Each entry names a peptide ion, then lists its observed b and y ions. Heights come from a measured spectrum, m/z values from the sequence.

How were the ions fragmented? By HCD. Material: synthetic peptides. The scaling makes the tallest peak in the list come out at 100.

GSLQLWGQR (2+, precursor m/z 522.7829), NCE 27
1) [145.061,3] b2
2) [175.119,16] y1
3) [258.145,9] b3
4) [360.199,55] y3
5) [386.203,14] b4
6) [394.214,5] y6²⁺
7) [450.756,13] y7²⁺
8) [499.287,10] b5
9) [546.278,100] y4
10) [659.362,94] y5
11) [685.367,6] b6
12) [787.421,54] y6
13) [900.505,4] y7

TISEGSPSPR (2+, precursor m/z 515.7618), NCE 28
1) [215.139,28] b2
2) [272.172,1] y2
3) [302.171,5] b3
4) [365.180,1] y7²⁺
5) [408.696,3] y8²⁺
6) [431.214,1] b4
7) [456.257,16] y4
8) [465.238,1] y9²⁺
9) [543.289,5] y5
10) [575.267,1] b6
11) [600.310,23] y6
12) [729.353,11] y7
13) [816.385,100] y8

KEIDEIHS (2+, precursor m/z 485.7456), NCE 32
1) [243.109,100] y2
2) [258.145,10] b2
3) [356.193,19] y3
4) [371.229,11] b3
5) [433.224,14] b7²⁺
6) [485.235,19] y4
7) [486.256,41] b4
8) [600.262,26] y5
9) [615.298,21] b5
10) [713.346,43] y6
11) [728.383,47] b6
12) [842.389,44] y7

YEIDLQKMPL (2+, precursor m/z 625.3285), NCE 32
1) [132.102,3] y1
2) [229.155,100] y2
3) [293.113,59] b2
4) [360.195,10] y3
5) [406.197,3] b3
6) [488.290,8] y4
7) [521.224,14] b4
8) [634.308,5] b5
9) [762.367,8] b6
10) [844.460,5] y7
11) [957.544,6] y8
12) [1021.502,21] b8
13) [1086.586,2] y9

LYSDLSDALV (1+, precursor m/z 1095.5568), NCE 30
1) [231.170,22] y2
2) [277.155,62] b2
3) [479.214,100] b4
4) [592.298,40] b5
5) [794.357,44] b7
6) [865.394,67] b8

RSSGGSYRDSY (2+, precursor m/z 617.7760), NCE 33
1) [182.081,18] y1
2) [223.111,2] b5²⁺
3) [244.140,4] b2
4) [269.113,13] y2
5) [331.172,3] b3
6) [384.140,2] y3
7) [388.194,3] b4
8) [426.210,24] b8²⁺
9) [445.215,6] b5
10) [483.723,100] b9²⁺
11) [496.209,1] y9²⁺
12) [527.239,23] b10²⁺
13) [532.247,20] b6
14) [540.241,3] y4
15) [695.311,19] b7
16) [703.305,2] y5
17) [790.337,2] y6
18) [847.358,4] y7
19) [904.380,8] y8
20) [991.412,13] y9
21) [1078.444,23] y10

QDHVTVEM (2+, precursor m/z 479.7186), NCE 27
1) [150.058,100] y1
2) [279.101,12] y2
3) [291.138,5] b5²⁺
4) [340.672,3] b6²⁺
5) [381.152,15] b3
6) [405.193,7] b7²⁺
7) [581.268,35] b5
8) [680.336,45] b6
9) [809.379,62] b7

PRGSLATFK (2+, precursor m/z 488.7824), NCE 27
1) [147.113,91] y1
2) [254.161,13] b2
3) [291.672,3] b6²⁺
4) [294.181,63] y2
5) [333.695,7] y6²⁺
6) [342.195,8] b7²⁺
7) [395.229,19] y3
8) [415.730,3] b8²⁺
9) [440.256,5] y8²⁺
10) [466.266,11] y4
11) [511.299,11] b5
12) [582.336,41] b6
13) [666.382,19] y6
14) [683.383,100] b7
15) [723.404,13] y7
16) [830.452,94] b8

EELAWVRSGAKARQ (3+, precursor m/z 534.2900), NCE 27
1) [259.092,28] b2
2) [372.177,7] b3
3) [437.254,14] y8²⁺
4) [486.789,52] y9²⁺
5) [579.828,100] y10²⁺
6) [615.347,93] y11²⁺
7) [671.889,79] y12²⁺
8) [736.410,7] y13²⁺

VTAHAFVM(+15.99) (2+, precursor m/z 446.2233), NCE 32
1) [166.053,100] y1
2) [201.123,15] b2
3) [265.122,12] y2
4) [314.166,4] b6²⁺
5) [409.219,8] b4
6) [480.257,28] b5
7) [620.286,4] y5
8) [627.325,42] b6
9) [691.323,3] y6
10) [726.393,9] b7
11) [792.371,7] y7

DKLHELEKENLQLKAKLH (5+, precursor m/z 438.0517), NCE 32
1) [156.077,100] y1
2) [234.650,5] y4²⁺
3) [244.129,5] b2
4) [247.640,10] b4²⁺
5) [269.161,22] y2
6) [298.698,5] y5²⁺
7) [312.161,6] b5²⁺
8) [317.543,1] y8³⁺
9) [355.240,6] y6²⁺
10) [357.213,3] b3
11) [368.703,3] b6²⁺
12) [374.865,1] b9³⁺
13) [397.256,9] y3
14) [412.879,1] b10³⁺
15) [419.269,3] y7²⁺
16) [433.224,5] b7²⁺
17) [450.574,2] b11³⁺
18) [468.293,29] y4
19) [475.811,7] y8²⁺
20) [484.284,2] y12³⁺
21) [494.272,12] b4
22) [497.272,6] b8²⁺
23) [521.979,7] y13³⁺
24) [532.832,10] y9²⁺
25) [561.793,6] b9²⁺
26) [564.993,6] y14³⁺
27) [596.388,11] y5
28) [610.679,6] y15³⁺
29) [618.815,5] b10²⁺
30) [623.315,6] b5
31) [661.401,7] y11²⁺
32) [675.357,8] b11²⁺
33) [709.472,7] y6
34) [725.922,3] y12²⁺